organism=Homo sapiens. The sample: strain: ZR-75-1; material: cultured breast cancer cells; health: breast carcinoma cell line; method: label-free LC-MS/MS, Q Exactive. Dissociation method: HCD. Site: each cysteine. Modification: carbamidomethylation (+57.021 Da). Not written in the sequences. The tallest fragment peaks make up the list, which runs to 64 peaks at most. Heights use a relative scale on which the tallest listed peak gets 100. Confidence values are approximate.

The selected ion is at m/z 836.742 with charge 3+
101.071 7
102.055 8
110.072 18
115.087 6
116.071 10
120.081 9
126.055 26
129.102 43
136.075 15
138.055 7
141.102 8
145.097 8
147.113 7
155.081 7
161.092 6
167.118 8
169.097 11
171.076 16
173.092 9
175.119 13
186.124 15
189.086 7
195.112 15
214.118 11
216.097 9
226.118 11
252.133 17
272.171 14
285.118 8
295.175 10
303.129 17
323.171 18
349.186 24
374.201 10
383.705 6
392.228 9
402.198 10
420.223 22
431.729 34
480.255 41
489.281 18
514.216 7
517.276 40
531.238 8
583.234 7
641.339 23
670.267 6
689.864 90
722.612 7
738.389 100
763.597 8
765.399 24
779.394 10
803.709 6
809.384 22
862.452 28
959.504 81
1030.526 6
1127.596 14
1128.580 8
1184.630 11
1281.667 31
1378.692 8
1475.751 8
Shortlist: {"STNVESSAEGAPPPGPAPPPATSHPR": "99%"}
Formula: C107H166N32O38 | From protein: Large proline-rich protein BAG6 (BAG6, P46379) | Protein positions: 417-442 | Species: Homo sapiens | Neutral mass: 2507.204 Da
Peaks accounted for: y15^2 738.389, y14^2 689.864, y9 959.504, y9^2 480.255, internal PPPGPA 517.276, y8^2 431.729, y13 1281.667, y8 862.452, y7 765.399, internal PPPG 349.186, y13^2 641.339, internal PPGPA 420.223, immonium H 110.072, internal GAPP 323.171, b3 303.129, internal PPG 252.133, b2-H2O 171.076, internal PP 195.112, internal NV-CO 186.124, y11 1127.596, y2 272.171, y1 175.119, internal GAP 226.118, internal AP 169.097, internal NV 214.118, b4 402.198, y7-H2O^2 374.201, internal TN 216.097, internal AT 173.092, internal PP-CO 167.118, b3-H2O 285.118, internal AP-CO 141.102, immonium E 102.055, b5 531.238, internal AT-CO 145.097, b5-NH3 514.216, internal PG 155.081, b2 189.086, a2 161.092